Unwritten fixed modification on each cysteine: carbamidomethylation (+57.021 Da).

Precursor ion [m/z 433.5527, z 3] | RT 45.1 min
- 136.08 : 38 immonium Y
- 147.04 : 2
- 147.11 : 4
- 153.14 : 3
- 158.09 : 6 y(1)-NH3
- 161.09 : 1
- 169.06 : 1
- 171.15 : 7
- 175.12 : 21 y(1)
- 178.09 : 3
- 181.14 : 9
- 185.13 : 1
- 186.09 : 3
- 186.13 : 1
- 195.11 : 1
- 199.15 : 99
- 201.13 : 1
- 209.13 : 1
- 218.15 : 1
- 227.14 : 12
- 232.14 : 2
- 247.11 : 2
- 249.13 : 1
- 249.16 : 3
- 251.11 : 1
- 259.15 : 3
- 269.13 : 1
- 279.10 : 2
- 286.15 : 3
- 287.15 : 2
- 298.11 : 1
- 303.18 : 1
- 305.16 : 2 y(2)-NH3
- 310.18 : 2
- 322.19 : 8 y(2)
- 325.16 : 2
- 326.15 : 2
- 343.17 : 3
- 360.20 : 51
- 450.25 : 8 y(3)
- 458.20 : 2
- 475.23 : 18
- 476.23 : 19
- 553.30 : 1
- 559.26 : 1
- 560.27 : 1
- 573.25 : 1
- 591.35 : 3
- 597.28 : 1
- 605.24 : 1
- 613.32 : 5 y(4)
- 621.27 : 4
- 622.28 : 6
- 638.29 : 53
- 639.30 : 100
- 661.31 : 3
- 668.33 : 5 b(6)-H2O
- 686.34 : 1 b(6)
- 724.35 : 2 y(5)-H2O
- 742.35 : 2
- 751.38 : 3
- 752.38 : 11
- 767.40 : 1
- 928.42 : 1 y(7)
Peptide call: LKEGEEYQFR
ID confidence: 99%
Chemical formula: C58H87N15O19
Calculated mass: 1297.6303 Da
Precursor mass error: +4.6 ppm
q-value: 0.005
Measured neutral mass: 1297.636 Da
Residues whose order the peaks leave open: L1-E3, G4-E6

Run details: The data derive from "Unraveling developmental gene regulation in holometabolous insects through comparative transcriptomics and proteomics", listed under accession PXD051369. The sample analysed here came from Bombyx mori. Sample conditions: material: whole animal; time: egg, freshly laid (white); stage: egg. Digestion protease: trypsin. Fragmentation by HCD; spectra measured on Orbitrap Exploris 480.